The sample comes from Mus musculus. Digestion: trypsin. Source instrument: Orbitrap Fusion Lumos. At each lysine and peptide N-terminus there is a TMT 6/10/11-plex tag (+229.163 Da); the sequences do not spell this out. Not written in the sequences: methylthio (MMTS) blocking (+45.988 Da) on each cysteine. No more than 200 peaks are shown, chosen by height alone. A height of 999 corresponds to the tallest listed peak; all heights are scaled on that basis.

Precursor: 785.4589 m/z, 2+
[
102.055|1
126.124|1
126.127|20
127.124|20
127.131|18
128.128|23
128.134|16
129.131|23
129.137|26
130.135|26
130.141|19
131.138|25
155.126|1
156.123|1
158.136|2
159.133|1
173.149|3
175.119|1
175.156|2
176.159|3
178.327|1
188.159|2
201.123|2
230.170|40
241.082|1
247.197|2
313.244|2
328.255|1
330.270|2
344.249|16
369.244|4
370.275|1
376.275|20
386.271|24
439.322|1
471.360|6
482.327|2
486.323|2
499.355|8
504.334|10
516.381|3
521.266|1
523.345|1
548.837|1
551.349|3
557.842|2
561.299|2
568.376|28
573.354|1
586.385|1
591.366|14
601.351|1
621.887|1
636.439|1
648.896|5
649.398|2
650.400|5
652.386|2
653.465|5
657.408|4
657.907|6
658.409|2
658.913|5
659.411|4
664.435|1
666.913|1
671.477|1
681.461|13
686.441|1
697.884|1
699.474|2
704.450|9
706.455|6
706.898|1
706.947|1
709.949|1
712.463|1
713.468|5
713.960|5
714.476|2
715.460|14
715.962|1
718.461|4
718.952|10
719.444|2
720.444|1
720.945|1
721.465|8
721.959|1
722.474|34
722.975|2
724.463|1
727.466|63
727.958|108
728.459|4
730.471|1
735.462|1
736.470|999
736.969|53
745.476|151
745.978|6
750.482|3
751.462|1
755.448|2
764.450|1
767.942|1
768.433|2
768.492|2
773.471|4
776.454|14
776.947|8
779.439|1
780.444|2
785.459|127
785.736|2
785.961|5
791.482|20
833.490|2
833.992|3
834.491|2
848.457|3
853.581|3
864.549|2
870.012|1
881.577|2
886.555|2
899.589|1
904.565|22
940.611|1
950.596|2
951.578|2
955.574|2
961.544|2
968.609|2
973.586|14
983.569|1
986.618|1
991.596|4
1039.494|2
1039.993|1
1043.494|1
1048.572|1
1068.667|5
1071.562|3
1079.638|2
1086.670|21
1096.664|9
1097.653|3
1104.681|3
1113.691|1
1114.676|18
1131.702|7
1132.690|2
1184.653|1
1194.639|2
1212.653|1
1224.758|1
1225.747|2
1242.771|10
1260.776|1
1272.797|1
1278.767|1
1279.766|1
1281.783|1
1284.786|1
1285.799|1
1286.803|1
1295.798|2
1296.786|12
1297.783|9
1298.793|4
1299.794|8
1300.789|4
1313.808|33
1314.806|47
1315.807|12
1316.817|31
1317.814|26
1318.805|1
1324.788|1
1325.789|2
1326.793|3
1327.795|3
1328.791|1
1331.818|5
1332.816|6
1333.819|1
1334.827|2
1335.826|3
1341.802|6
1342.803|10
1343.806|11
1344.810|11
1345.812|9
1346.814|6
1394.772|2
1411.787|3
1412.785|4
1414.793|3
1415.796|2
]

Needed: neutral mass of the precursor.
The expression (m/z − 1.00728) × 2 evaluates to 1568.903 Da.

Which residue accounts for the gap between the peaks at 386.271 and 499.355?
Peak-to-peak difference 113.084; matches leucine or isoleucine (L/I), residue mass 113.084.

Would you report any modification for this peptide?
Yes, list phosphorylation on S3.

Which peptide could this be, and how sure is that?
RLS[Phospho]LSLSQK
P(correct): 0.99
Lower-ranked matches: none

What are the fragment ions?
376.275 [y1+], 504.334 [y2+], 591.366 [y3+], 704.450 [y4+], 791.482 [y5+], 904.565 [y6+], 1071.562 [y7+], 1184.653 [y8+], 386.271 [b1+], 499.355 [b2+], 779.439 [b4+], 1194.639 [b8+], 486.323 [y2-H2O+], 573.354 [y3-H2O+], 686.441 [y4-H2O+], 773.471 [y5-H2O+], 886.555 [y6-H2O+], 973.586 [y7-H3PO4+], 1086.670 [y8-H3PO4+], 482.327 [b2-NH3+], 568.376 [b3-H3PO4+], 681.461 [b4-H3PO4+], 768.492 [b5-H3PO4+], 848.457 [b5-H2O+], 881.577 [b6-H3PO4+], 961.544 [b6-H2O+], 968.609 [b7-H3PO4+], 1048.572 [b7-H2O+], 1096.664 [b8-H3PO4+], 548.837 [b8-H3PO4++], 471.360 [a2+], 736.470 [p-H3PO4++], 776.454 [p-H2O++], 785.459 [p++], 201.123 [int(LS)], 230.170 [whole tag], 126.124 [reporter], 126.127 [reporter], 127.124 [reporter], 127.131 [reporter], 128.128 [reporter], 128.134 [reporter], 129.131 [reporter], 129.137 [reporter], 130.135 [reporter], 130.141 [reporter], 131.138 [reporter], 736.969 [p-H3PO4++ iso1], 785.961 [p++ iso1]

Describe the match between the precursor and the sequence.
The calculated m/z comes out at 785.4601, for an error of -1.6 ppm.